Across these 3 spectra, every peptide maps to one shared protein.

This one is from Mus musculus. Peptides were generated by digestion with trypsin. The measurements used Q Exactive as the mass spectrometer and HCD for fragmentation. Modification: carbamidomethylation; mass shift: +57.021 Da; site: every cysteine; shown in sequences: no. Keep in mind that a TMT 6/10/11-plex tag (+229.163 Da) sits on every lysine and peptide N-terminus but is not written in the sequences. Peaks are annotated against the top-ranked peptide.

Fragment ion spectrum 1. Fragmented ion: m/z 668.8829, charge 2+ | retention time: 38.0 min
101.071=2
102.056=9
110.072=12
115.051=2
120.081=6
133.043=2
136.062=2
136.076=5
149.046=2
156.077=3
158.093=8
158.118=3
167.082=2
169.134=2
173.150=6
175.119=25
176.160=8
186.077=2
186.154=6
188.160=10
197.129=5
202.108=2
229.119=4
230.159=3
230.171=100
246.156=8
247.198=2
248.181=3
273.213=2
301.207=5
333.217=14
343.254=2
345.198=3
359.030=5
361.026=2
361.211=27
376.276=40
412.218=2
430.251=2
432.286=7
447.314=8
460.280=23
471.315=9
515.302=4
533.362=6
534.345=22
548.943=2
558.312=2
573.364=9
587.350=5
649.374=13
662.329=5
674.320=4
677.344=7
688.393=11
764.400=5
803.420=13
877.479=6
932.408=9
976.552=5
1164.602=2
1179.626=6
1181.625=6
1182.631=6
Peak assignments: {"cleaved tag": 230.17, "a1": 333.22, "b1": 361.21, "y1": 376.28, "a2": 432.29, "y2": 447.31, "b2": 460.28, "y3": 534.35, "b3": 573.36, "y4": 649.37, "b4": 688.39, "y5": 764.40, "b5": 803.42, "y6": 877.48, "y7": 976.55}
Likeliest peptide: MVLDDSAK
How sure: very high, 99%
Not ruled out: none

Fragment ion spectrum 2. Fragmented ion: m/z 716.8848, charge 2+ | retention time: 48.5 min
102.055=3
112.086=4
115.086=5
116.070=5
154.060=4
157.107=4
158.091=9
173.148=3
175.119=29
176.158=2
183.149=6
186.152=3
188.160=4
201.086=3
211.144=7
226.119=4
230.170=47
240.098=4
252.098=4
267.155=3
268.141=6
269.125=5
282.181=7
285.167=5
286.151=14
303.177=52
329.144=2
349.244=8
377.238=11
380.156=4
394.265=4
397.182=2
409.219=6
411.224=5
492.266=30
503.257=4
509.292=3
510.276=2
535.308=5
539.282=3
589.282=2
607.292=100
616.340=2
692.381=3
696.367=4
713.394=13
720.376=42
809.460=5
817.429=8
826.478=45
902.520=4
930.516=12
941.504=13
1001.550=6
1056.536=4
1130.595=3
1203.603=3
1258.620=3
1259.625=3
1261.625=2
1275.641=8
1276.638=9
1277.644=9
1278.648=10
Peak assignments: {"imm E": 102.06, "imm R-NH3": 112.09, "y1-H2O": 157.11, "y1-NH3": 158.09, "y1": 175.12, "int LP-CO": 183.15, "int AE": 201.09, "int LP": 211.14, "cleaved tag": 230.17, "int PLA": 282.18, "y2-H2O": 285.17, "y2-NH3": 286.15, "y2": 303.18, "int AEQ": 329.14, "a1": 349.24, "b1": 377.24, "int PLAE": 411.22, "b2": 492.27, "y4": 503.26, "int PLAEQ": 539.28, "b3-H2O": 589.28, "b3": 607.29, "y5": 616.34, "a4": 692.38, "y6-NH3": 696.37, "y6": 713.39, "b4": 720.38, "b5": 817.43, "y7": 826.48, "a6": 902.52, "b6": 930.52, "y8": 941.50, "b7": 1001.55, "y9": 1056.54, "b8": 1130.60}
Likeliest peptide: FDDLPLAEQR
How sure: very high, 99%
Not ruled out: none

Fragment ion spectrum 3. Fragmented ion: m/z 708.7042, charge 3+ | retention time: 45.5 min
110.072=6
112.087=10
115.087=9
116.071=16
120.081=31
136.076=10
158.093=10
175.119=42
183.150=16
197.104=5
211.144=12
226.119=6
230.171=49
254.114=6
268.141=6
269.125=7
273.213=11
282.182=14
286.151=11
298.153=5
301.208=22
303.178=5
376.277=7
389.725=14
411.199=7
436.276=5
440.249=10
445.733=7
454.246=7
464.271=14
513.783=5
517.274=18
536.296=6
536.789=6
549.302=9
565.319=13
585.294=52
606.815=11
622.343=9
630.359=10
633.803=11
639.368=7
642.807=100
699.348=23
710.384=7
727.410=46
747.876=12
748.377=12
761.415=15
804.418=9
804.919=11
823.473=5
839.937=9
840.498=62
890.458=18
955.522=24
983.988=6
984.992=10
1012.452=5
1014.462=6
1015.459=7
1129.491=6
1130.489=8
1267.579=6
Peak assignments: {"imm R-NH3": 112.09, "imm F": 120.08, "imm Y": 136.08, "y1-NH3": 158.09, "y1": 175.12, "int LP-CO": 183.15, "int LP": 211.14, "cleaved tag": 230.17, "a1": 273.21, "int PLA": 282.18, "y2-NH3": 286.15, "b1": 301.21, "y2": 303.18, "b5²⁺": 389.73, "a2": 436.28, "b6-NH3²⁺": 445.73, "b6²⁺": 454.25, "b2": 464.27, "y4": 517.27, "b3": 565.32, "b8²⁺": 585.29, "b4": 622.34, "y5": 630.36, "b9-H2O²⁺": 633.80, "b9²⁺": 642.81, "b10²⁺": 699.35, "y6-NH3": 710.38, "y6": 727.41, "b11²⁺": 747.88, "b11²⁺ M+1": 748.38, "b5-NH3": 761.42, "b12²⁺": 804.42, "b12²⁺ M+1": 804.92, "y7-NH3": 823.47, "b13²⁺": 839.94, "y7": 840.50, "b6-NH3": 890.46, "y8": 955.52, "b9-NH3": 1267.58}
Likeliest peptide: AYTGREFDDLPLAE(+14.02)QR
How sure: high, 90%
Not ruled out: none

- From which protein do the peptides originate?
  Sarcoplasmic/endoplasmic reticulum calcium ATPase 1 (Atp2a1, Q8R429).

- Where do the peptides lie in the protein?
  MVLDDSAK (576-583), AYTGREFDDLPLAEQR (652-667), FDDLPLAEQR (658-667).

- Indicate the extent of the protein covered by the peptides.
  Covered: 24 of 994 residues = 2%.